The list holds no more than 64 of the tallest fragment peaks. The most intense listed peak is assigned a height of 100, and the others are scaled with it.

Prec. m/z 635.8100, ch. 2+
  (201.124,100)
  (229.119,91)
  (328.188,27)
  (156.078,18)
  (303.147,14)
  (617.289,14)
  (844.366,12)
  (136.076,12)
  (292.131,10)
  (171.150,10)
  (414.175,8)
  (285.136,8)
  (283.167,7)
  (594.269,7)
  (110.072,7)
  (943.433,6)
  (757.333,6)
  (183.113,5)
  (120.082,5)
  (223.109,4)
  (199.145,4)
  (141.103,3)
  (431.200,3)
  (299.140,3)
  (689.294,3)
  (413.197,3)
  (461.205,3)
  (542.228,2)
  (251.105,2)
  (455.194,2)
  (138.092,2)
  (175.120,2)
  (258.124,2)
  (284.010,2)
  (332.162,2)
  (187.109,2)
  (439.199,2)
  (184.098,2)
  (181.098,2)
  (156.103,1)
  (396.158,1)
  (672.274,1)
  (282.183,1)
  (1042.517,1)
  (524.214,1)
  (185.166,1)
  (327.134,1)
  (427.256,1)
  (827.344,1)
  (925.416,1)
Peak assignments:
  110.072 H immonium
  120.082 F immonium
  136.076 Y immonium
  156.078 y1
  171.150 int. VV-CO
  187.109 int. VS
  199.145 int. VV
  201.124 a2
  223.109 int. SY-CO
  229.119 b2
  251.105 int. SY
  285.136 y2-H2O
  292.131 int. YQ
  299.140 int. YY-CO
  303.147 y2
  327.134 int. YY
  328.188 b3
  413.197 y3-H2O
  414.175 y3-NH3
  427.256 b4
  439.199 int. YQF
  455.194 int. YYQ
  542.228 int. SYYQ
  594.269 y4
  757.333 y5
  827.344 y6-NH3
  844.366 y6
  925.416 y7-H2O
  943.433 y7
Candidate: DLVVSYYQFH 99%
PTMs: none
Precursor mass error: +1.9 ppm
Explained intensity: 86%
Backbone bonds with an ion: 7 of 9
Protein: Sulfotransferase 4A1 (SULT4A1, Q9BR01)
Protein positions: 137-146
Order not shown by the fragments: D1-L2, Y7-Q8

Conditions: Taxon: Homo sapiens. Fragmentation used: HCD.